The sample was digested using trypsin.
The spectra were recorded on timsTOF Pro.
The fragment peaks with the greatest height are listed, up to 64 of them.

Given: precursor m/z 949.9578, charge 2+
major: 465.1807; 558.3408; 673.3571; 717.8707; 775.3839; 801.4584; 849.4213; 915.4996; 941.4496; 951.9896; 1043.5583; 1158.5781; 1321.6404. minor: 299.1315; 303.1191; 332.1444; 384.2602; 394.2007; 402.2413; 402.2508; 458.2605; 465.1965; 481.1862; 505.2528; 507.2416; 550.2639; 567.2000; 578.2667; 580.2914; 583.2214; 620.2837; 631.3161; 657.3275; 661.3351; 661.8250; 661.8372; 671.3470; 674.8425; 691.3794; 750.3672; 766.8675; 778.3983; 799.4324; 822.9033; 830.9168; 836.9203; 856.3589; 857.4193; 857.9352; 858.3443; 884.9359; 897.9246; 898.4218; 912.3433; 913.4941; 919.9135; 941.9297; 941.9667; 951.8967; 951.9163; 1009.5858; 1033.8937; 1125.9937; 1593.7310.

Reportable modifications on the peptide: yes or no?
None.

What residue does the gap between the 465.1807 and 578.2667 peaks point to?
Gap: 113.0860 | Match: leucine or isoleucine (L/I) | Residue mass: 113.0841

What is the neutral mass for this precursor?
1897.901 Da. Working: subtract the proton mass 1.00728 from the m/z, then multiply by 2.

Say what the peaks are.
402.24 -> y3 | 558.34 -> y5 | 673.36 -> y6 | 801.46 -> y7 | 915.50 -> y8 | 458.26 -> y8++ | 1043.56 -> y9 | 1158.58 -> y10 | 1321.64 -> y11 | 661.34 -> y11++ | 717.87 -> y12++ | 775.38 -> y13++ | 465.18 -> b4 | 578.27 -> b5 | 856.36 -> b7 | 766.87 -> y13-NH3++ | 332.14 -> b3-H2O | 1593.73 -> b14-NH3 | 941.45 -> parent-NH3++ | 661.84 -> y11++ M+1

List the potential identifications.
MAFDIYDQNKDGVINR 99%

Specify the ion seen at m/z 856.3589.
Ion: b7. m/z: 856.3589. Corresponds to the first 7 residues (MAFDIYD), charge 1+.

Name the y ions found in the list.
y3, y5, y6, y7, y8, y9, y10, y11, y12 and y13.

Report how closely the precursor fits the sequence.
Expected m/z 949.9569; deviation +0.9 ppm.

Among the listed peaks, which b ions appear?
b4, b5 and b7.